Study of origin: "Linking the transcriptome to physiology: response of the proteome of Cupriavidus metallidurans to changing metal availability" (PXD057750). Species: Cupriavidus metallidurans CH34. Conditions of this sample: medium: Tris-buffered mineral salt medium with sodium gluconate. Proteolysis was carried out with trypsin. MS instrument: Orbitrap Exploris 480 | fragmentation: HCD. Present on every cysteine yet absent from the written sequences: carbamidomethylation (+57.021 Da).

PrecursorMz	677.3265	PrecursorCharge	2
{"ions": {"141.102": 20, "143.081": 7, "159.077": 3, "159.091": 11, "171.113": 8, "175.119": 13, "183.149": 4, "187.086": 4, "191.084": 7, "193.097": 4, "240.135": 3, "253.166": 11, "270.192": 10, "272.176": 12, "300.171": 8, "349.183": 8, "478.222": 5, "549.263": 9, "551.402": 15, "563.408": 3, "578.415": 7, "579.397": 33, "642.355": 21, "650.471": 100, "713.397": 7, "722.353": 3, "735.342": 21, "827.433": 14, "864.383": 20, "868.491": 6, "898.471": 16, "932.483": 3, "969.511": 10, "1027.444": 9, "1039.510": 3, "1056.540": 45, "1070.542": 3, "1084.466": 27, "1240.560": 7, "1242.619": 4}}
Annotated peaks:
175.119,y1 +R
349.183,y3 +SS
478.222,y4 +E
549.263,y5 +A
735.342,y6 +W
864.383,y7 +E
1027.444,y8 +Y
1084.466,y9 +G
1240.560,y11 +GV
171.113,b2 +LG
159.091,W immonium
Sequence: LGVGYEWAESSR
How sure: 99%
Mods: none; Formula: C60H88N16O20; Monoisotopic mass: 1352.6361 Da; Share of listed intensity explained: 27%; Backbone bonds with an ion: 10 of 11; Protein match: Penicillin amidase (Peptidase S45) (Rmet_5635, Q1LBI2); Protein positions: 532-543; Taxon: Cupriavidus metallidurans